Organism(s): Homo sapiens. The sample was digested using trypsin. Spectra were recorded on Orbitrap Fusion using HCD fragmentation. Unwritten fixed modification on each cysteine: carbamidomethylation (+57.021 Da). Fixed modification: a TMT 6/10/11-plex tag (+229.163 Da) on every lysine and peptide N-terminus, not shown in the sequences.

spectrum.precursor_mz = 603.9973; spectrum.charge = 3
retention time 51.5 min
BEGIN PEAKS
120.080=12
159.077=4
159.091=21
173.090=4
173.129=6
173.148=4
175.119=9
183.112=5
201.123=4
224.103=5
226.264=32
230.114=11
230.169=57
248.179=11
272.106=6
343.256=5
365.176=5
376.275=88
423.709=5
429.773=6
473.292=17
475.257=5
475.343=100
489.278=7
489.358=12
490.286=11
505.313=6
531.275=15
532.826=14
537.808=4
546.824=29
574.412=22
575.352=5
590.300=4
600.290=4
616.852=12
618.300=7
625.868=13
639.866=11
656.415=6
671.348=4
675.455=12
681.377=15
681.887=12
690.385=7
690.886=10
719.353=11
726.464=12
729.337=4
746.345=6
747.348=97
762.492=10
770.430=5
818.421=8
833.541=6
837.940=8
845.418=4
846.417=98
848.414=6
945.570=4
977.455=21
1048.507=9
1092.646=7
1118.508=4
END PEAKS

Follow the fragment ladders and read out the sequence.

Precursor record: m/z 603.9973 | charge 3+ | neutral mass 1808.970 Da.

y-ion series, C-terminus onward, starting at 19.018 (water plus a proton):
y1 376.275: +357.257 = K(+229.16)
y2 475.343: +99.068 = V
y3 574.412: +99.069 = V
y4 675.455: +101.043 = T
y5 762.492: +87.037 = S
From the last y ion to the intact peptide (MH+): 1047.49 = a gap of unknown composition

b-ion series, N-terminus onward, starting at 1.007 (a proton):
b2 531.275: +530.268 = a gap that could be D + W, after taking off the terminal +229.16
b3 618.300: +87.025 = S
b4 747.348: +129.048 = E
b5 846.417: +99.069 = V
b6 977.455: +131.038 = M
b7 1048.507: +71.052 = A

Together the steps give [gap 530.268]SEVMASTVVK, with each open stretch written as its mass.

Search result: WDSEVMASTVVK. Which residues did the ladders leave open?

530.268 = (+229.16)-WD (calculated 530.269)
Peptide mass: 1808.975 Da (calculated).

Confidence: 0.99
What each peak is: y1 (376.275), y2 (475.343), y3 (574.412), y4 (675.455), y5 (762.492), b2 (531.275), b3 (618.300), b4 (747.348), b5 (846.417), b6 (977.455), b7 (1048.507), b3-H2O (600.290), b4-H2O (729.337), a4 (719.353), a5 (818.421), int. AS (159.077), int. TV-CO (173.129), int. TV-H2O (183.112), int. TV (201.123), Imm-W (159.091), tag ion (230.169)